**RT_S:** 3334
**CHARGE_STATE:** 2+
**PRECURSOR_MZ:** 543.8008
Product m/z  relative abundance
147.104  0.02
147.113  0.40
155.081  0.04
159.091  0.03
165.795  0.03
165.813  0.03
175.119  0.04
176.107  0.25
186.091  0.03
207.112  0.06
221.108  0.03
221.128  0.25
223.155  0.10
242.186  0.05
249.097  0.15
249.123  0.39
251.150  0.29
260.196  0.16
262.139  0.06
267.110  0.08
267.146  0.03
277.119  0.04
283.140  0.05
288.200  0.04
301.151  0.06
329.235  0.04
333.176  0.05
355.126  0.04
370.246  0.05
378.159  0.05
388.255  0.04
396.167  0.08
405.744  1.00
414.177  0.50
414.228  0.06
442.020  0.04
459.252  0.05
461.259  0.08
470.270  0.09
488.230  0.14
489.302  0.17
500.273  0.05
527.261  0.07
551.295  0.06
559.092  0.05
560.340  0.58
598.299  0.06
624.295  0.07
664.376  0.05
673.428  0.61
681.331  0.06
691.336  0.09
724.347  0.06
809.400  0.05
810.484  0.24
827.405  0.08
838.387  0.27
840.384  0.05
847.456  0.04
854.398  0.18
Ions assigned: 147.11 -> y1 | 260.20 -> y2 | 388.26 -> y3 | 489.30 -> y4 | 560.34 -> y5 | 673.43 -> y6 | 810.48 -> y7 | 405.74 -> y7(2+) | 470.27 -> y8(2+) | 277.12 -> b2 | 414.18 -> b3 | 527.26 -> b4 | 598.30 -> b5 | 827.41 -> b7 | 242.19 -> y2-H2O | 370.25 -> y3-H2O | 461.26 -> y8-H2O(2+) | 396.17 -> b3-H2O | 681.33 -> b6-H2O | 809.40 -> b7-H2O | 249.12 -> a2 | 223.16 -> int(HL-CO) | 249.10 -> int(EH-H2O) | 251.15 -> int(HL) | 267.11 -> int(EH) | 283.14 -> int(ATQ-H2O) | 301.15 -> int(ATQ)
Best hit: FEHLATQLK (firm)
Explained intensity: 70%
Backbone bonds with an ion: 8 of 8
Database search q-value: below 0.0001
Protein: Uncharacterized protein (Bd3697, Q6MH60)
Location: 46-54
Taxon: Bdellovibrio bacteriovorus
Order not shown by the fragments: none

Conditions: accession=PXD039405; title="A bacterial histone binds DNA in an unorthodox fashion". Conditions of this sample: organism: Bdellovibrio bacteriovorus; material: cells; extract: whole cell extract; method: Q Exactive, HCD, 120 min gradient. Enzymatic digestion was performed using trypsin. Tandem mass spectra were obtained by HCD.